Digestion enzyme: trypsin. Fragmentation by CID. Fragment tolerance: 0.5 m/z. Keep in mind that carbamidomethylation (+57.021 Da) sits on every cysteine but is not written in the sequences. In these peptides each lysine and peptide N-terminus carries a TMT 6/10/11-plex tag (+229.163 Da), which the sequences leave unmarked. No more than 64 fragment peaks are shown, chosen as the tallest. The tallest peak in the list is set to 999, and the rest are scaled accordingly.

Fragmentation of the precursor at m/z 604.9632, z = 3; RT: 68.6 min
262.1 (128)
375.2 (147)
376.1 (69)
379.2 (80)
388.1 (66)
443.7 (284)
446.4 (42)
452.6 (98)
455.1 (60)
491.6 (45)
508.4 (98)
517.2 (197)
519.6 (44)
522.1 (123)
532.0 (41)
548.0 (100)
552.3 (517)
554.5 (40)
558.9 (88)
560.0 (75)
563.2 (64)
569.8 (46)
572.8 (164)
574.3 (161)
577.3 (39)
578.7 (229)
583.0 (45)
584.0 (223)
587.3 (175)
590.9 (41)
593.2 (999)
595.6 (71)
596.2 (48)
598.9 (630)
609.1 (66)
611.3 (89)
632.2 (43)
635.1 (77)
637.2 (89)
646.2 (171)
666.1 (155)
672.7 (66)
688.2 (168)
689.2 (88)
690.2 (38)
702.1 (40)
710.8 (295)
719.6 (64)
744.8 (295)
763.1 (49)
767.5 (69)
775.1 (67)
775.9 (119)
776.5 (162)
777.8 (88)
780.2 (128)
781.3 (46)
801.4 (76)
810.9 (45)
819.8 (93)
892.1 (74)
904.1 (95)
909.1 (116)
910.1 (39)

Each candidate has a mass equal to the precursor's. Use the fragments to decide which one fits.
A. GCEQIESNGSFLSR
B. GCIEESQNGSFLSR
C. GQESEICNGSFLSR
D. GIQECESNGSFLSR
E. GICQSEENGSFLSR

Option E: GICQSEENGSFLSR.

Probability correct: 99%
Peaks accounted for: [(262.1, "y2"), (375.2, "y3"), (522.1, "y4"), (609.1, "y5"), (666.1, "y6"), (780.2, "y7"), (909.1, "y8"), (455.1, "y8^2"), (519.6, "y9^2"), (563.2, "y10^2"), (688.2, "b4"), (775.1, "b5"), (904.1, "b6"), (517.2, "b7^2"), (574.3, "b8^2"), (646.2, "b10^2"), (776.5, "b12^2"), (819.8, "b13^2"), (637.2, "b10-18^2"), (710.8, "b11-18^2"), (598.9, "precursor-18^3"), (689.2, "b4 isotope"), (781.3, "y7 isotope"), (910.1, "y8 isotope")]